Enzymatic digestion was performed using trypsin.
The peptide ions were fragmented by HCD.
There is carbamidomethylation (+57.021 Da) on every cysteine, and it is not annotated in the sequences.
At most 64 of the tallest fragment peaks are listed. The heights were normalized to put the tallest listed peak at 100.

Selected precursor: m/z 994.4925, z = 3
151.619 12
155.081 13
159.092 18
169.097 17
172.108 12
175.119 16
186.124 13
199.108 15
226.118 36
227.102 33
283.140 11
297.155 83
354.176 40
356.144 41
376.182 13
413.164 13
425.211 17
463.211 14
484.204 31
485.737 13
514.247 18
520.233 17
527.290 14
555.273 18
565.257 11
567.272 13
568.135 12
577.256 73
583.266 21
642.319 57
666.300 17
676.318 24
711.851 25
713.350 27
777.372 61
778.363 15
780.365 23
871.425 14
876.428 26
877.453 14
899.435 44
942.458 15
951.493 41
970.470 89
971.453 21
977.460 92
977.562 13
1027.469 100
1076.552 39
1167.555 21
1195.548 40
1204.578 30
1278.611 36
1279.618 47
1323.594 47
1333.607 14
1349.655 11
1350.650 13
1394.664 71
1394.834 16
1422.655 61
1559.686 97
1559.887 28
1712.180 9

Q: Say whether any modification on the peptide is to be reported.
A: Yes, it carries deamidation on N2.

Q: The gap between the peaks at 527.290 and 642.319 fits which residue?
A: The interval measures 115.029 and matches aspartate (D), residue mass 115.027.

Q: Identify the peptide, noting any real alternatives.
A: RN[+0.9840]GVVDAWAGPAQVPEEGAVTVTVGGSGGDK
Probability correct: 0.99

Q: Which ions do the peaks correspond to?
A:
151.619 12 ?
155.081 13 ?
159.092 18 immonium W
169.097 17 ?
172.108 12 ?
175.119 16 ?
186.124 13 ?
199.108 15 ?
226.118 36 internal AGP
227.102 33 ?
283.140 11 ?
297.155 83 internal PAQ
354.176 40 internal GPAQ
356.144 41 internal PEE
376.182 13 y4
413.164 13 internal PEEG
425.211 17 ?
463.211 14 y5
484.204 31 internal PEEGA
485.737 13 b9^2
514.247 18 b10^2
520.233 17 y6
527.290 14 b5
555.273 18 ?
565.257 11 ?
567.272 13 ?
568.135 12 ?
577.256 73 y7
583.266 21 internal PEEGAV
642.319 57 b6
666.300 17 ?
676.318 24 y8
711.851 25 b14^2
713.350 27 b7
777.372 61 y9
778.363 15 ?
780.365 23 y17^2
871.425 14 ?
876.428 26 y10
877.453 14 ?
899.435 44 b8
942.458 15 y30^3
951.493 41 ?
970.470 89 b9
971.453 21 ?
977.460 92 ?
977.562 13 ?
1027.469 100 b10
1076.552 39 y12
1167.555 21 ?
1195.548 40 ?
1204.578 30 ?
1278.611 36 ?
1279.618 47 ?
1323.594 47 ?
1333.607 14 ?
1349.655 11 ?
1350.650 13 ?
1394.664 71 ?
1394.834 16 ?
1422.655 61 ?
1559.686 97 ?
1559.887 28 ?
1712.180 9 ?